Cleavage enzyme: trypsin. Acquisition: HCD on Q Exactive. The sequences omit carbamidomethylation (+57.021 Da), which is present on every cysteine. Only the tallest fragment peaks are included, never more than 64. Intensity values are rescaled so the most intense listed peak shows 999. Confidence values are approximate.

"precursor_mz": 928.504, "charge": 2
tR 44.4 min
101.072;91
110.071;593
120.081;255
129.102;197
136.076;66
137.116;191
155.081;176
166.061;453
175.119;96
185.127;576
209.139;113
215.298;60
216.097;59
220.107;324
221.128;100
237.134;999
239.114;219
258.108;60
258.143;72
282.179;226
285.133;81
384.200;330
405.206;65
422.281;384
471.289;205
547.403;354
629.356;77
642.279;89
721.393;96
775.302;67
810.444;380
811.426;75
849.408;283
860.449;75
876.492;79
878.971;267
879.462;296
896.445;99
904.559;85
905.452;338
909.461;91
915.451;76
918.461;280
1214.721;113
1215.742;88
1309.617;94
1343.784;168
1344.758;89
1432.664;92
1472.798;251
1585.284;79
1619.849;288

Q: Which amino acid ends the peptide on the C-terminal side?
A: Lysine, K.

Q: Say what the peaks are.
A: 547.403 y4 | 904.559 y7 +LED | 1214.721 y10 +SSK[+8.0142] | 1343.784 y11 +E | 1472.798 y12 +E | 810.444 y13²⁺ +F | 878.971 y14²⁺ +H | 237.134 b2 +VH | 384.200 b3 +F | 642.279 b5 +EE | 1309.617 b11 | 137.116 y1-H2O | 209.139 a2 | 110.071 imm. H | 120.081 imm. F

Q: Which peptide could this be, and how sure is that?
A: VHFEESSK[+8.0142]LEDLLR[+10.0083]K[+8.0142] 90%

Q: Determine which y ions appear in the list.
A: y4, y7, y10, y11, y12, y13 and y14.

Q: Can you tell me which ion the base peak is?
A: m/z 237.134 represents b2, namely the first 2 residues (VH), charge 1+.

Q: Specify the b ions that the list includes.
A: b2, b3, b5 and b11.

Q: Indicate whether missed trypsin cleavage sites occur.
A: Count: 0.